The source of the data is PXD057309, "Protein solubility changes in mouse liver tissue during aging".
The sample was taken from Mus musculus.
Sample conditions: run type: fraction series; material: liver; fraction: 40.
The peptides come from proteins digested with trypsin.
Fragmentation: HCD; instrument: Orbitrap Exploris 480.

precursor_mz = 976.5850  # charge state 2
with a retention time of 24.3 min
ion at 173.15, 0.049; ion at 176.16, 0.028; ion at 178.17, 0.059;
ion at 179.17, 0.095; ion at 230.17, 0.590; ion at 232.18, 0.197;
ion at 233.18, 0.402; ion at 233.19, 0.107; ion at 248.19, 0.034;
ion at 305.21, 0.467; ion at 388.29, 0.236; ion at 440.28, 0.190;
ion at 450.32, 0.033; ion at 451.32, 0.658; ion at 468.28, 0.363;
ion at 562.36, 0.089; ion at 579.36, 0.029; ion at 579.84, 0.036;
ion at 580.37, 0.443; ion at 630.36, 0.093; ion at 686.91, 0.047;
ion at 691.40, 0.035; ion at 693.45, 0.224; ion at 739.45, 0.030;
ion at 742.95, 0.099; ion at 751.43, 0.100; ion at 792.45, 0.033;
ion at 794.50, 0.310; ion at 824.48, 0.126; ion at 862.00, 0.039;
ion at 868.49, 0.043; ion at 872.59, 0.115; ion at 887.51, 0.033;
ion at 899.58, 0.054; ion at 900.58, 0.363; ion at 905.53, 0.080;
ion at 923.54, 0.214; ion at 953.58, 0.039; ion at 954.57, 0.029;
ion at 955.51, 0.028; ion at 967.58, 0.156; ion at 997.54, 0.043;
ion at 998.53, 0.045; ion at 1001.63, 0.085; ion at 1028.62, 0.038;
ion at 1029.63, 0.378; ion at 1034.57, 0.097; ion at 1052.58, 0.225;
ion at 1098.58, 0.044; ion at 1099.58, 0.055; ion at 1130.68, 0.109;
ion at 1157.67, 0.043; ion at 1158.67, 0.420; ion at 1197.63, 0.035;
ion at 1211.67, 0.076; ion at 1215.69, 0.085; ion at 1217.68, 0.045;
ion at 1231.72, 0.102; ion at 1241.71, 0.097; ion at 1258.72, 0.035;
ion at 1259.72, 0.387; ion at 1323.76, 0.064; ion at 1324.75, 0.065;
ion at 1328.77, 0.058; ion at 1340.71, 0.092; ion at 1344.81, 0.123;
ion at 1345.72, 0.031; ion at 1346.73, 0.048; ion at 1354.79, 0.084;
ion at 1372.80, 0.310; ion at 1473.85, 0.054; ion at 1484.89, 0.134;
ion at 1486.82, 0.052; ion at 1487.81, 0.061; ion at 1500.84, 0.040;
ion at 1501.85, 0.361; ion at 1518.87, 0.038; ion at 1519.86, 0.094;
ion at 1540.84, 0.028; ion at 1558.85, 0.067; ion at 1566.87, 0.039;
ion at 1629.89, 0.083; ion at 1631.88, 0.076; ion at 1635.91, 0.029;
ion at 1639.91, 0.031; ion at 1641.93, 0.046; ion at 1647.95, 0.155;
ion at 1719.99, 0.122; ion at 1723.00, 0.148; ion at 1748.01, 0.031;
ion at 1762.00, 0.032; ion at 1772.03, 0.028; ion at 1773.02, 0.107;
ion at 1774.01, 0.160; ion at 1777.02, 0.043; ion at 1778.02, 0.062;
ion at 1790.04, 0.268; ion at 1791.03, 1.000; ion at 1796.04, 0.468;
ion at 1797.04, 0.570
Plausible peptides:
1. [TMTpro]-YK[TMTpro]EETIEK[TMTpro] (prob. 99%)
Modifications: a TMTpro tag on the N-terminus, a TMTpro tag on K2 and a TMTpro tag on K8; Theoretical neutral mass: 1951.1448 Da; Precursor mass error: +5.5 ppm; Bonds covered: 7 of 7; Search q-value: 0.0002; Observed mass: 1951.155 Da; Residues the ladder does not order: none
Explained peaks: y1 at 451.32; y2 at 580.37; y3 at 693.45; y4 at 794.50; y5 at 923.54; y6 at 1052.58; y7 at 1484.89; y7++ at 742.95; b1 at 468.28; b2 at 900.58; b3 at 1029.63; b4 at 1158.67; b4++ at 579.84; b5 at 1259.72; b5++ at 630.36; b6 at 1372.80; b6++ at 686.91; b7 at 1501.85; b7++ at 751.43; y2-H2O at 562.36; y5-H2O at 905.53; y6-H2O at 1034.57; b5-H2O at 1241.71; b6-H2O at 1354.79; a1 at 440.28; a2 at 872.59; a3 at 1001.63; a4 at 1130.68; a5 at 1231.72; a6 at 1344.81; a7 at 1473.85; precursor-H2O++ at 967.58; int K[TMTpro]EE at 691.40; int K[TMTpro]EET at 792.45; whole tag at 305.21